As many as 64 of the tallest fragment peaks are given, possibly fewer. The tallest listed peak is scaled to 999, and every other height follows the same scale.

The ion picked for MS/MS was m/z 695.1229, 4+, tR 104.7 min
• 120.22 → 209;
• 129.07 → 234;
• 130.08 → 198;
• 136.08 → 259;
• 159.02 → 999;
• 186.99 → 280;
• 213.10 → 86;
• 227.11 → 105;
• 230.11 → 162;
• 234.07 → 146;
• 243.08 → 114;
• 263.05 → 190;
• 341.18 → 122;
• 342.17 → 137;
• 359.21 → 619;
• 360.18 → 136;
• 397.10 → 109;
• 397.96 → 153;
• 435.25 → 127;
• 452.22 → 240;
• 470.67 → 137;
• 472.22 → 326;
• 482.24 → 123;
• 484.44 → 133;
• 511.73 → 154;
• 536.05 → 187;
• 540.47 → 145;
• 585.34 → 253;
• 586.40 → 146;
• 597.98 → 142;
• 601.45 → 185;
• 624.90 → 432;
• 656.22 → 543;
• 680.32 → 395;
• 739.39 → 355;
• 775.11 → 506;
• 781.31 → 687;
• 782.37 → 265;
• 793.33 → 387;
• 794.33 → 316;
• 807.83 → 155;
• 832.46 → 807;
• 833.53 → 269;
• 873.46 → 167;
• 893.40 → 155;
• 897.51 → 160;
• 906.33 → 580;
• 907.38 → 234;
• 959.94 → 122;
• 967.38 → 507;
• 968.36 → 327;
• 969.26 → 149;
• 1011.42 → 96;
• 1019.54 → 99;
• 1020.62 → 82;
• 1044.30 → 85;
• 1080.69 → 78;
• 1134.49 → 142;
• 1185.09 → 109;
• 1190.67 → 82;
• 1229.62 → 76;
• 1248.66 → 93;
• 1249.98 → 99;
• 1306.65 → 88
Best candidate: KPLLNSGAWFDATQNDLLHAILPSR - 0.99
Modifications: none | Formula: C126H197N35O36 | Calculated monoisotopic mass: 2776.4660 Da | Precursor mass error: -1.3 ppm | Matched intensity: 60% | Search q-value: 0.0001 | Source protein: TRAF-type zinc finger domain-containing protein 1 (trafd1.L, A0A1L8I1A6) | Residues the ladder does not order: K1-L4, N5-A8, T13-Q14, P23-R25
Fragment matches: y3 359.21, y4 472.22, y5 585.34, y6 656.22, y7 793.33, y7 2+ 397.10, y8 906.33, y9 1019.54, y10 1134.49, y11 1248.66, y11 2+ 624.90, y13 2+ 739.39, y14 2+ 775.11, y15 2+ 832.46, b4 452.22, b8 781.31, b9 967.38, b9 2+ 484.44, b11 1229.62, b4-NH3 435.25, imm. W 159.02, y3 isotope 360.18, b8 isotope 782.37, y8 isotope 907.38, b9 isotope 968.36, y9 isotope 1020.62

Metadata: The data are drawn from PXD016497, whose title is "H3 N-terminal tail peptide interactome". Sample species: Xenopus laevis. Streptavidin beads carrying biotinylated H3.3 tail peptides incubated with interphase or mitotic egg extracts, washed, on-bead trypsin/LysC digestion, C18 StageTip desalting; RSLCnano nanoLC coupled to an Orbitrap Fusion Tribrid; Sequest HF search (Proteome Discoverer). The sample: material: egg extract; extract: biotinylated H3.3 N-terminal tail peptide pull-down, streptavidin beads. Cleaved with trypsin. MS/MS fragmentation: HCD. Low-resolution MS/MS; allow 0.5 m/z on fragment masses.